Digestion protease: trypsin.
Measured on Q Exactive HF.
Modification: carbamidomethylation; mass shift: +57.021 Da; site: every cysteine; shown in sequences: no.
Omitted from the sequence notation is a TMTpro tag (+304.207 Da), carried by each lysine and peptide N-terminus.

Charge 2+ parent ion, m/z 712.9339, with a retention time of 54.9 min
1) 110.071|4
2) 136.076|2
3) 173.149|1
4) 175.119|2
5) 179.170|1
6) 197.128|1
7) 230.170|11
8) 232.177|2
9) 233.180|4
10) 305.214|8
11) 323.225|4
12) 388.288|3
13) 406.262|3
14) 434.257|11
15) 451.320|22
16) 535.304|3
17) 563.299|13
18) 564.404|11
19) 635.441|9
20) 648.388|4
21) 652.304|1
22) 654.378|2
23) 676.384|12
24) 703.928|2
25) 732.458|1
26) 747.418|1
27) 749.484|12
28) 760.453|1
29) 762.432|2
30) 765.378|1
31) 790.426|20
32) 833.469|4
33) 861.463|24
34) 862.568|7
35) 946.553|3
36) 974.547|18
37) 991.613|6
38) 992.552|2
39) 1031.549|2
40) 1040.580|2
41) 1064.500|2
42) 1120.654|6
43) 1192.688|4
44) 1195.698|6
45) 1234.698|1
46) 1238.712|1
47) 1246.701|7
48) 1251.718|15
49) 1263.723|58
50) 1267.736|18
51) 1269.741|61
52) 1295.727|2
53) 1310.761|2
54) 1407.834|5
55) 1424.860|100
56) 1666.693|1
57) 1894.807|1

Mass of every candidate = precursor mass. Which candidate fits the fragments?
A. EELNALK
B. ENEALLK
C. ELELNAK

A
Counting the matched b and y ions gives 12 for A, 6 for B and 6 for C.

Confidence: confident, 99%
Fragment assignments:
tag ion: 305.214
a1: 406.262
b1: 434.257
y1: 451.320
a2: 535.304
b2: 563.299
y2: 564.404
y3: 635.441
a3: 648.388
b3: 676.384
precursor-18^2: 703.928
y4-17: 732.458
y4: 749.484
a4: 762.432
b4: 790.426
a5: 833.469
b5: 861.463
y5: 862.568
a6: 946.553
b6: 974.547
y6: 991.613
precursor: 1424.860